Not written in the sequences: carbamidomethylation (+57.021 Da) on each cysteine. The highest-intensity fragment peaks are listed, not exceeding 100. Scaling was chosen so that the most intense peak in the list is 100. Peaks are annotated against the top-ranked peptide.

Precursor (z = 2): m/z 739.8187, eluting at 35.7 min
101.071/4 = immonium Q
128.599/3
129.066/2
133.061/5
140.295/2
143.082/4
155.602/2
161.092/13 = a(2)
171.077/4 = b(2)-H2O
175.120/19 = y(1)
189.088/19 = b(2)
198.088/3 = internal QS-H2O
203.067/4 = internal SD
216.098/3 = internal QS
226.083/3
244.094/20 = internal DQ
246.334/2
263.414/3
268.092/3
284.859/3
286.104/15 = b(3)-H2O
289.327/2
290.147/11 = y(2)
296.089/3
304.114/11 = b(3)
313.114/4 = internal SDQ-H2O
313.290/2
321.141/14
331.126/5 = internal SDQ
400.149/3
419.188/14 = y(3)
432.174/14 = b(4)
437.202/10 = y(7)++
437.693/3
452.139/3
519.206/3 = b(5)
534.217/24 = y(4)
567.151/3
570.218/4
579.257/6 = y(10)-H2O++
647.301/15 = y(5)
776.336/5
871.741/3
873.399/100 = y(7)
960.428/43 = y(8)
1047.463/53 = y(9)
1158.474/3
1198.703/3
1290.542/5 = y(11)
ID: TSDQSSPEIDEDR (confidence 0.99)
PTMs: none
Precursor mass error: +4.0 ppm
Explained intensity: 83%
Bond coverage: 10 of 12
Protein: Protein phosphatase 1 regulatory subunit 1A (PPP1R1A, Q13522)
Location: 42-54
Species: Homo sapiens
Residues the ladder does not order: T1-S2, P7-E8

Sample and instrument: Sampled organism(s): Homo sapiens. The sample: method: Q Exactive, LC-MS/MS. Spectra were acquired by HCD fragmentation.